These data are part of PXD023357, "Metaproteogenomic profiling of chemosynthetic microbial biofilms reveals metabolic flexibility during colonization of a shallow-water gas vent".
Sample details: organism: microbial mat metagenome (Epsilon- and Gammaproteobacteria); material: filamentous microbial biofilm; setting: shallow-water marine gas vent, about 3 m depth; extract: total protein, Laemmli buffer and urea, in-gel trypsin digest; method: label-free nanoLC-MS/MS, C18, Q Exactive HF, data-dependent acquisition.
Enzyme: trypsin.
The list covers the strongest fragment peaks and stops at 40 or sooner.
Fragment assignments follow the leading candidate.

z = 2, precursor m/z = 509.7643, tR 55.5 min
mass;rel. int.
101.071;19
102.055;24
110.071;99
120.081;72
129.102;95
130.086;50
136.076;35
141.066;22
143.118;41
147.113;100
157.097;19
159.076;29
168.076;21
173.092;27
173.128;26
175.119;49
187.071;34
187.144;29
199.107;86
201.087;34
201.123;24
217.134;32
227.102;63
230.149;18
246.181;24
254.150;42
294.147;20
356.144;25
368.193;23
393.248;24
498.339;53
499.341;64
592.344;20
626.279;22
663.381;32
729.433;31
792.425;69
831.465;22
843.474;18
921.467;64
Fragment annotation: 147.113: y1+ +K | 246.181: y2+ +V | 393.248: y3+ +F | 592.344: y5+ +AQ | 663.381: y6+ +A | 792.425: y7+ +E | 921.467: y8+ +E | 227.102: b2+ +PE | 356.144: b3+ +E | 626.279: b6+ +AAQ | 129.102: y1-H2O+ | 130.086: y1-NH3+ | 199.107: a2+ | 173.092: int EA-CO | 201.087: int EA | 101.071: immonium Q | 102.055: immonium E | 120.081: immonium F
Possible peptides:
#1 PEEAAQFVK - confident, 99%
Chemical formula: C46H71N11O15
Calculated mass: 1017.5131 Da
Mass error: +0.9 ppm
Explained intensity: 53%
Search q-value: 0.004
Termini: one end was not made by the enzyme